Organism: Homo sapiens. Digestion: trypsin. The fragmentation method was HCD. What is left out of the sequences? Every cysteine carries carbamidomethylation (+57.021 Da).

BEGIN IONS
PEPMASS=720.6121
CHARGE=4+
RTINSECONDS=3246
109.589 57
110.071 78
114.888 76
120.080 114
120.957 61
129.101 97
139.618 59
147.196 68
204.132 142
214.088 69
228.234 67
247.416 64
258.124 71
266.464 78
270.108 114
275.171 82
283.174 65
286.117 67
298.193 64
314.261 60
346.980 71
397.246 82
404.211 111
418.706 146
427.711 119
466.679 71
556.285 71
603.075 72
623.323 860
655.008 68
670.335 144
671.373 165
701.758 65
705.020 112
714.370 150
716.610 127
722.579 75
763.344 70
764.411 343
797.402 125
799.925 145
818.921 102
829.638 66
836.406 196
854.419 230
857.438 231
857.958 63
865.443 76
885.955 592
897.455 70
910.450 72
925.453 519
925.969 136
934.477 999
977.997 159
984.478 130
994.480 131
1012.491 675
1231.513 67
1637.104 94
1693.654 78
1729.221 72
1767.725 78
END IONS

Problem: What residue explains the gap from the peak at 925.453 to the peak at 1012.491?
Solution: The gap equals 87.038 and corresponds to serine (S), which has a residue mass of 87.032.

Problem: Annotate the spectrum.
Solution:
* 129.10 = y1-H2O
* 204.13 = y2
* 258.12 = a2
* 270.11 = internal PGD
* 275.17 = y3
* 286.12 = b2
* 404.21 = y4
* 418.71 = b7-H2O++
* 427.71 = b7++
* 623.32 = y18+++
* 670.34 = b5
* 671.37 = y12++
* 705.02 = y21+++
* 764.41 = y14++
* 799.93 = y15++
* 836.41 = b7-H2O
* 854.42 = b7
* 857.44 = y16++
* 865.44 = y25+++
* 885.96 = y17++
* 897.46 = a8
* 925.45 = b8
* 925.97 = y18-NH3++
* 934.48 = y18++
* 978.00 = y19++
* 994.48 = b9-H2O
* 1012.49 = b9

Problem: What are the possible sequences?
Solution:
1. (+42.01)-GWLRDPSASPGDAGEQAIRQILDEAGK [secure, 99%]

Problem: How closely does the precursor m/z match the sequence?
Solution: Calculated m/z: 720.6125; error: -0.6 ppm.

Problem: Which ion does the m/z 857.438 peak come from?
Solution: m/z 857.438 is labelled y16++, which refers to the last 16 residues (DAGEQAIRQILDEAGK), charge 2+.

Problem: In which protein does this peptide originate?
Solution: Vinculin (VCL, P18206), residues 282 to 308.